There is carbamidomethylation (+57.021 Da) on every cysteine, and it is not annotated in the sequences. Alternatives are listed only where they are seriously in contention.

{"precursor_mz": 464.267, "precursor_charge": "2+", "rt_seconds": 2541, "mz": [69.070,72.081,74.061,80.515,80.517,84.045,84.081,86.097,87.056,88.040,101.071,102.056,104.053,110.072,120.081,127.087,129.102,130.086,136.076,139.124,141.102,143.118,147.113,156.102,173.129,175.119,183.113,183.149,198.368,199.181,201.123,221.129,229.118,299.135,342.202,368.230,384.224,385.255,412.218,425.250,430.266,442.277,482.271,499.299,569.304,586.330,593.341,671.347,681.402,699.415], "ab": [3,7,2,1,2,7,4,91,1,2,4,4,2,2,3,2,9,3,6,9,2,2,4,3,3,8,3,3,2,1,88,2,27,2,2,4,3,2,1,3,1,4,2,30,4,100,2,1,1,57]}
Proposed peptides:
1. DIISGGPIR, probability 99%
Modifications: none
Matched intensity: 80%
Cleavages seen: 6 of 8
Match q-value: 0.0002
Measured neutral mass: 926.519 Da
Order not fixed by the main ion series: D1-I2, P7-I8
Assignments: y6 586.330 | Imm-L/I 86.097 | a2 201.123 | y7 699.415 | y5 499.299 | b2 229.118 | y1 175.119 | y6-NH3 569.304 | y3-NH3 368.230 | y4 442.277 | y4-NH3 425.250 | y5-NH3 482.271 | a1 88.040 | b3 342.202 | internal SGGP 299.135 | y3 385.255 | y7-H2O 681.402

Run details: Sample: Schistosoma mansoni. The sample: material: esophageal fragment; time: adult, 45 days after mouse infection. Cleaved with trypsin.